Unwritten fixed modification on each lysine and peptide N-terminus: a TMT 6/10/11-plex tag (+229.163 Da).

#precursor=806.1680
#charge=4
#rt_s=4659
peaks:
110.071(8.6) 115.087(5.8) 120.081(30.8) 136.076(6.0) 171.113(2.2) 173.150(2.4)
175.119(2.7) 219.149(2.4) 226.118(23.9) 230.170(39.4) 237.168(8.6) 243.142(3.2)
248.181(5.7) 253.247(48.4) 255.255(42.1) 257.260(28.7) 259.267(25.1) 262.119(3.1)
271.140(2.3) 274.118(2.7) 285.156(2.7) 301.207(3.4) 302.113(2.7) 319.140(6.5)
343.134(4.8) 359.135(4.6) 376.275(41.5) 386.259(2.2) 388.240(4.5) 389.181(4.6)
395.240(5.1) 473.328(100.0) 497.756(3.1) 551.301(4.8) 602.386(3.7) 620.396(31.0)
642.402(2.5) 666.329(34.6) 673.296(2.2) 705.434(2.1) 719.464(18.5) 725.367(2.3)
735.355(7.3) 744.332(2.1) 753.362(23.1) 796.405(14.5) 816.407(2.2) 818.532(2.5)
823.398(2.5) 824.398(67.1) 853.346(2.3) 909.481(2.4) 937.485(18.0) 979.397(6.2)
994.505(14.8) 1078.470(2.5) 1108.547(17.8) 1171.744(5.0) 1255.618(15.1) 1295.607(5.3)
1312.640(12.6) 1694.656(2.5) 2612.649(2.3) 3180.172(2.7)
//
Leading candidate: GTYDSAIGNFGIPQYGGSM(+15.99)AGNVVFPK - 99%
Chemical formula: C140[13C]8H223N33[15N]2O43S
Monoisotopic mass: 3220.6269 Da
Explained intensity: 70%
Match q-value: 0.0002
Source protein: Vacuolar-sorting receptor 1 (KIW84_065788, A0A9D4WDZ6)
Protein positions: 44-70
Organism: Pisum sativum
Neutral mass: 3220.643 Da
Stretches of unproven order: G1-T2, I12-N22
Fragment annotation: 120.08 is imm F, 136.08 is imm Y, 171.11 is int IG, 226.12 is int PQ, 230.17 is whole tag, 237.17 is y2(2+), 262.12 is int NF, 271.14 is int GNV, 285.16 is int IGN, 319.14 is int GNF, 376.28 is y1, 388.24 is b2, 389.18 is int PQY, 473.33 is y2, 551.30 is b3, 602.39 is y3-H2O, 620.40 is y3, 666.33 is b4, 719.46 is y4, 725.37 is a5, 735.36 is b5-H2O, 753.36 is b5, 796.41 is a6, 818.53 is y5, 824.40 is b6, 909.48 is a7, 937.49 is b7, 994.51 is b8, 1108.55 is b9, 1255.62 is b10, 1295.61 is b11-NH3, 1312.64 is b11

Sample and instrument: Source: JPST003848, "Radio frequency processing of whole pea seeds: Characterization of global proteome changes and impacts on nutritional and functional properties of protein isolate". This sample is of Lathyrus oleraceus subsp. oleraceus origin. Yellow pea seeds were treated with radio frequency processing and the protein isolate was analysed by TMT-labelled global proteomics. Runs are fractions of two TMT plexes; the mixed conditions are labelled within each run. Enzyme used for proteolysis: trypsin. Analysis was carried out on Q Exactive.